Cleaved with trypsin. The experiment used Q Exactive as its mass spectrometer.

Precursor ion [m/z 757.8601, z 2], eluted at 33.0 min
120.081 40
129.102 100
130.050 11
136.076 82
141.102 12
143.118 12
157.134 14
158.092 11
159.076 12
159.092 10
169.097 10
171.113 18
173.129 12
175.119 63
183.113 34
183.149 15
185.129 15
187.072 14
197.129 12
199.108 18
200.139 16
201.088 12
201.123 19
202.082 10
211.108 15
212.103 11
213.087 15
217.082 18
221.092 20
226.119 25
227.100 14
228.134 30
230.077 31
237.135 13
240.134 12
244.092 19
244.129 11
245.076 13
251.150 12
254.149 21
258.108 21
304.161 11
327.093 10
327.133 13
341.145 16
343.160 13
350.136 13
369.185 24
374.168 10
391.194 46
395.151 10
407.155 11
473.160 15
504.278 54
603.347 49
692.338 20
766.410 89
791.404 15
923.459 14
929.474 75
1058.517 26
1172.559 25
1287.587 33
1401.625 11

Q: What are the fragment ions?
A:
  175.119 y1
  304.161 y2
  391.194 y3
  504.278 y4
  603.347 y5
  766.410 y6
  929.474 y7
  1058.517 y8
  1172.559 y9
  1287.587 y10
  1401.625 y11
  228.134 b2
  343.160 b3
  158.092 y1-17
  374.168 y3-17
  211.108 b2-17
  200.139 a2
  173.129 int LS-28
  183.113 int LS-18
  201.123 int LS
  202.082 int ND-28
  217.082 int SE
  230.077 int ND
  244.092 int NE
  327.133 int YY
  407.155 int NEY
  473.160 int NDNE
  136.076 Y immonium

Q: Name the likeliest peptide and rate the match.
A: INDNEYYVLSER, 0.99

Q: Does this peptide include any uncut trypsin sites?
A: It has none.

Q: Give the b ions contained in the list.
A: b2 and b3.

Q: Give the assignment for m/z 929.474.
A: Ion: y7. m/z: 929.474. Corresponds to the last 7 residues (YYVLSER), charge 1+.

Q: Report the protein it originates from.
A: leucine--tRNA ligase (AA0117_g11194, A0A4Q4N4W9, Alternaria alternata), residues 369 to 380 (other genes whose proteins hold it: 1).